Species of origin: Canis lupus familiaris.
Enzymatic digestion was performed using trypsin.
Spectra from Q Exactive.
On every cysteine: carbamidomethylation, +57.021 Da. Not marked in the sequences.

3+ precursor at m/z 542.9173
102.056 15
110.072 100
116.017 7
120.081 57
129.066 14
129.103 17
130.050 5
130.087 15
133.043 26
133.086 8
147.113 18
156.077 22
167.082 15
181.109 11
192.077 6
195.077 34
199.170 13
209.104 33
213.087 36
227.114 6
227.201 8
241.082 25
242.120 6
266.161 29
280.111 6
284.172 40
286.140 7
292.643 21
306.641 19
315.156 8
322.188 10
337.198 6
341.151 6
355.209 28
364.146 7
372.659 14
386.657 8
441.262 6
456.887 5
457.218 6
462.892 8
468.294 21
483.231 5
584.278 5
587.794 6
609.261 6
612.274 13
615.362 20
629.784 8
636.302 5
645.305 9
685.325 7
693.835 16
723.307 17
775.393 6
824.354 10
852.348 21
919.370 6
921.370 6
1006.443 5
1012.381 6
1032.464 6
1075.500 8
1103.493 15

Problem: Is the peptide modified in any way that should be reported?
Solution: Yes, list cyclisation to pyroglutamate on the N-terminus.

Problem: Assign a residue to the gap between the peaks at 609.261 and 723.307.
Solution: The observed gap, 114.046, agrees with the residue mass of asparagine (N), 114.043.

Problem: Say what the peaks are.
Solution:
m/z 147.11: y1
m/z 284.17: y2
m/z 355.21: y3
m/z 468.29: y4
m/z 615.36: y5
m/z 775.39: y6
m/z 587.79: y9^2
m/z 645.31: y10^2
m/z 693.84: y11^2
m/z 462.89: y11^3
m/z 241.08: b2
m/z 609.26: b5
m/z 723.31: b6
m/z 852.35: b7
m/z 1012.38: b8
m/z 129.10: y1-H2O
m/z 130.09: y1-NH3
m/z 266.16: y2-H2O
m/z 337.20: y3-H2O
m/z 636.30: y10-H2O^2
m/z 685.33: y11-NH3^2
m/z 213.09: a2
m/z 824.35: a7
m/z 181.11: int. AH-CO
m/z 209.10: int. AH
m/z 322.19: int. LAH
m/z 483.23: int. PDRN
m/z 612.27: int. PDRNE
m/z 102.06: immonium E
m/z 110.07: immonium H
m/z 120.08: immonium F
m/z 133.04: immonium C(cam)

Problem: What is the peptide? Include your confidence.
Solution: (pyro)-QEPDRNECFLAHK (0.99)